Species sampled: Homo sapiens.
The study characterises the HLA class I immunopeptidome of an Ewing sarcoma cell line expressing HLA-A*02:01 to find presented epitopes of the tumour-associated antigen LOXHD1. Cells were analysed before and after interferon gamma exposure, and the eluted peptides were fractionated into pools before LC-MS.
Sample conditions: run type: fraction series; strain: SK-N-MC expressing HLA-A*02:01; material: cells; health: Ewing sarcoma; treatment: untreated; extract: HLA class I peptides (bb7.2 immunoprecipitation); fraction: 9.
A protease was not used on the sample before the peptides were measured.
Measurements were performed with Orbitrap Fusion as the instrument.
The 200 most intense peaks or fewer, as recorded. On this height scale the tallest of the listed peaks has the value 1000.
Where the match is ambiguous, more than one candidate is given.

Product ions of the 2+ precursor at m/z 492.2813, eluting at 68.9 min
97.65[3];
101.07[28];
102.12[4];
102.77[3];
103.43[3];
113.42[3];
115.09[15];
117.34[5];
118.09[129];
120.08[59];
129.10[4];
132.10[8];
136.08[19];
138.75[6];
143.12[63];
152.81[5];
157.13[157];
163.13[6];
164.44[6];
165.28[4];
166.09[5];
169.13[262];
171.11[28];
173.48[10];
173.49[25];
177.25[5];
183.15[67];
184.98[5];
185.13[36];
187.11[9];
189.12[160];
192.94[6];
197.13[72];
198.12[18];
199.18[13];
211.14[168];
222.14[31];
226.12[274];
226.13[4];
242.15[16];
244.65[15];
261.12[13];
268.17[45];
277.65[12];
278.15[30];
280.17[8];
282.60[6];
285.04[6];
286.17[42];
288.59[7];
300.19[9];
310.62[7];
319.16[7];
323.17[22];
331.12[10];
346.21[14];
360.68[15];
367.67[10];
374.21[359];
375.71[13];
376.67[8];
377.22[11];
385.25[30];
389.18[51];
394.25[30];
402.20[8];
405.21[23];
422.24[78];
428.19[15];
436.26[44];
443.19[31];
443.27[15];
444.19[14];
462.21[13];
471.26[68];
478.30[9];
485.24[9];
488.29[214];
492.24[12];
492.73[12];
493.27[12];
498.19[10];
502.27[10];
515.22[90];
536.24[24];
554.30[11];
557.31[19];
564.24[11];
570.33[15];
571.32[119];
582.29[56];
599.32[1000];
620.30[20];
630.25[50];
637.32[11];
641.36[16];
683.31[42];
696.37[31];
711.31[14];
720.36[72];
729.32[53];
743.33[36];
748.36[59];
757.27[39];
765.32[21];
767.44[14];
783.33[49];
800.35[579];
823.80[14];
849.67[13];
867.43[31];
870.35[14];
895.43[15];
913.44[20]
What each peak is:
* 101.07 = imm Q
* 118.09 = y(1)
* 136.08 = imm Y
* 171.11 = y(2)-18
* 183.15 = a(2)
* 189.12 = y(2)
* 211.14 = b(2)
* 268.17 = int(PVA)
* 323.17 = int(PQP)
* 346.21 = a(3)
* 374.21 = b(3)
* 385.25 = y(4)
* 389.18 = int(YPQ)
* 422.24 = int(PQPV)
* 443.27 = a(4)
* 471.26 = b(4)
* 493.27 = int(PQPVA)
* 502.27 = int(LYPQ)
* 571.32 = a(5)
* 582.29 = b(5)-17
* 599.32 = b(5)
* 696.37 = b(6)
Peptide call: PLYPQPVAV (high, 99%)
PTMs: none
Chemical formula: C48H74N10O12
Calculated mass: 982.5488 Da
Precursor mass error: -0.7 ppm
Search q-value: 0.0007
Measured neutral mass: 982.548 Da